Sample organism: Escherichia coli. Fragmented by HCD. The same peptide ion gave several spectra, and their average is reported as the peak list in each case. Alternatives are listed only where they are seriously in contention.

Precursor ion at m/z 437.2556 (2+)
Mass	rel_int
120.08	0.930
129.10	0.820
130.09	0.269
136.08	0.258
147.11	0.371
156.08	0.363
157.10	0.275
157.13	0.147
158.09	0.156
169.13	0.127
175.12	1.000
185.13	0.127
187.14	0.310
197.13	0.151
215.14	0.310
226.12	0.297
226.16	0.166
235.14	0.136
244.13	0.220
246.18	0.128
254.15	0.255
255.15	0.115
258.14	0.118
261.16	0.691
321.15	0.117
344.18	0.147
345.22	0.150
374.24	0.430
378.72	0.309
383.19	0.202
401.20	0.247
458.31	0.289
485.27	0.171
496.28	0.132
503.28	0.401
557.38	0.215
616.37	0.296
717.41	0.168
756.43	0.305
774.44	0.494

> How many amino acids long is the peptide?
Residues: 8.

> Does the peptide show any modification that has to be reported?
The answer is no.

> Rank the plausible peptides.
1. VGTLEINK - very strong, 99%

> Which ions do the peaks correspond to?
a2 129.10
y2 261.16
y7 774.44
y3 374.24
y4 503.28
y1 147.11
internal TL-CO 187.14
internal TL 215.14
y7-H2O++ 378.72
y7-H2O 756.43
y5 616.37
b2 157.10
y1-NH3 130.09
internal GTLE 401.20
y2-NH3 244.13
y4-H2O 485.27
y6 717.41
internal TL-H2O 197.13
internal TLE 344.18
b3 258.14

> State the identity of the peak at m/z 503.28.
The peak at m/z 503.28 is the ion y4, which here means the last 4 residues (EINK), charge 1+.

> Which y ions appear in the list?
y1, y2, y3, y4, y5, y6 and y7.